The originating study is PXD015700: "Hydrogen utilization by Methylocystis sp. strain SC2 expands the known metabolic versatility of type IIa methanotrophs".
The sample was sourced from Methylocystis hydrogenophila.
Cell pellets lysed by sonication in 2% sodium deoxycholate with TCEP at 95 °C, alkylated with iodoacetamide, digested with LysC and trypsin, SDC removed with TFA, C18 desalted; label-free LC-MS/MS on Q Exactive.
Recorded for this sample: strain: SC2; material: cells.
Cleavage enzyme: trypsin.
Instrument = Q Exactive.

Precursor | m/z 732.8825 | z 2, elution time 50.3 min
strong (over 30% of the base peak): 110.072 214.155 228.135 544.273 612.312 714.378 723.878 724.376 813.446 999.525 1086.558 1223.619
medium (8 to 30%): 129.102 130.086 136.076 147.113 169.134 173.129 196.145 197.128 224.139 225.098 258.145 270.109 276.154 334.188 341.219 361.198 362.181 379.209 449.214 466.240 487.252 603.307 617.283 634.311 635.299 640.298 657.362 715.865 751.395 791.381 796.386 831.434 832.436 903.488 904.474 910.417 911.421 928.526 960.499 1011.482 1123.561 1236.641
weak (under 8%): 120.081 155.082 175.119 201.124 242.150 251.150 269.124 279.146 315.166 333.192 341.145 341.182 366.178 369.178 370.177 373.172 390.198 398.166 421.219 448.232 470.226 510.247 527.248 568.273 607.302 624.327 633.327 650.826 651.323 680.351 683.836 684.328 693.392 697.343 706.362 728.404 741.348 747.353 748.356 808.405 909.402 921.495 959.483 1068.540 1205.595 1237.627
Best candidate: QIHSWVGLGPNEK (confidence 0.99)
Mods: none
Molecular formula: C66H101N19O19
Error: -1.1 ppm
Matched intensity: 73%
Backbone bonds with an ion: 11 of 12
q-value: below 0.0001
Protein: DUF937 domain-containing protein (EHO51_15195, A0A3G8M9T5)
Position in protein: 45-57
Observed mass: 1463.750 Da
Labelled peaks:
H immonium	110.072
y1-18	129.102
y1-17	130.086
y1	147.113
internal GP	155.082
a2	214.155
b2-18	224.139
internal HS	225.098
internal GLG	228.135
b2	242.150
internal IH	251.150
y2-18	258.145
internal GPN	269.124
y2	276.154
internal PNE	341.145
b3-18	361.198
b3-17	362.181
y3-17	373.172
b3	379.209
y3	390.198
internal GPNE	398.166
b4-18	448.232
b4-17	449.214
b4	466.240
y4-17	470.226
y4	487.252
internal HSWV	510.247
y5-17	527.248
y5	544.273
y11-18^2+	603.307
y11^2+	612.312
b5-18	634.311
b5-17	635.299
b12-18^2+	650.826
b12-17^2+	651.323
y6	657.362
y7	714.378
precursor-18^2+	723.878
precursor-17^2+	724.376
b6	751.395
b7-17	791.381
b7	808.405
y8	813.446
b8-18	903.488
b8-17	904.474
b8	921.495
b9-18	960.499
y9	999.525
y10-18	1068.540
y10	1086.558
y11	1223.619